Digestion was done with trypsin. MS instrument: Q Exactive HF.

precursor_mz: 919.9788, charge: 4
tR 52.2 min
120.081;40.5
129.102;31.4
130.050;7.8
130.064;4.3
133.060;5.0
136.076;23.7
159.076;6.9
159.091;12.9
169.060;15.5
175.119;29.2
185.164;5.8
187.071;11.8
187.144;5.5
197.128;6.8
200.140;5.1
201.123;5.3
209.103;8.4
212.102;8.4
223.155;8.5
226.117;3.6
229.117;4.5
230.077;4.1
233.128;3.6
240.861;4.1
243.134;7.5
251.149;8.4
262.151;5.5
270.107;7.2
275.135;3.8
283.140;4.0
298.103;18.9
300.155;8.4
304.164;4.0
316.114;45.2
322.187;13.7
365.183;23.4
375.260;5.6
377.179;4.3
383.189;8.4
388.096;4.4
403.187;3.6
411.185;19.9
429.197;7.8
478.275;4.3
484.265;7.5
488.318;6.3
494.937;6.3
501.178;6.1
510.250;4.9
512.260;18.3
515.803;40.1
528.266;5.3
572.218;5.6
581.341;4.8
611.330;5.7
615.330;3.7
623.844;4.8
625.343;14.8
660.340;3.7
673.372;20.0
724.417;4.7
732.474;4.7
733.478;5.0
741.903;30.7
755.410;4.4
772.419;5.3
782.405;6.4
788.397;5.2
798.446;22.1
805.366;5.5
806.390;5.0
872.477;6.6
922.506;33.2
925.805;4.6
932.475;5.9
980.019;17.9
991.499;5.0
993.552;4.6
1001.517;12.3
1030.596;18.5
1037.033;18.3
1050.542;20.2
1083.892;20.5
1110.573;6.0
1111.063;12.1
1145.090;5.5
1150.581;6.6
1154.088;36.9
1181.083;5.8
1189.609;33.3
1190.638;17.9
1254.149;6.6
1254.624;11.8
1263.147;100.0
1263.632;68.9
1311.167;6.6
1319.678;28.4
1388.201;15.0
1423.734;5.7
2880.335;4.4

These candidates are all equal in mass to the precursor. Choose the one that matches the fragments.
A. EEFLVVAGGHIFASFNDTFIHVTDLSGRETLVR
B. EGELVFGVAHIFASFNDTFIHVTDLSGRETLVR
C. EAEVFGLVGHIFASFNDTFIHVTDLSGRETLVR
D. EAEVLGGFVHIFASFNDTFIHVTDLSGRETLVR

B, that is, EGELVFGVAHIFASFNDTFIHVTDLSGRETLVR. In terms of matched b and y ions, the counts are 20 for A, 27 for B, 21 for C and 21 for D.

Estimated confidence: very strong
Labelled peaks:
1263.15  y_22^2
316.11  b_3
120.08  immonium F
515.80  y_9^2
1154.09  y_20^2
1189.61  y_21^2
922.51  y_16^2
741.90  y_13^2
175.12  y_1
1319.68  y_23^2
798.45  y_14^2
1050.54  y_28^3
673.37  y_12^2
411.19  b_4-H2O
298.10  b_3-H2O
1030.60  y_9
1037.03  y_18^2
980.02  y_17^2
169.06  b_2-H2O
1388.20  y_24^2
322.19  internal-AHI
1001.52  y_27^3
187.07  b_2
1254.62  y_22-NH3^2
223.16  internal-HI-CO
300.16  internal-GEL
209.10  internal-AH
251.15  internal-HI
429.20  b_4
243.13  internal-EL
159.08  a_2
1254.15  y_22-H2O^2
1311.17  y_23-NH3^2
494.94  y_13^3
488.32  y_4
1110.57  y_19^2
1181.08  y_21-NH3^2
1423.73  y_25^2
1145.09  y_20-H2O^2
528.27  b_5
201.12  internal-VT
510.25  b_5-H2O
623.84  y_11^2
925.81  y_24^3
229.12  internal-DL
230.08  internal-ND
304.16  internal-VFG
615.33  y_16^3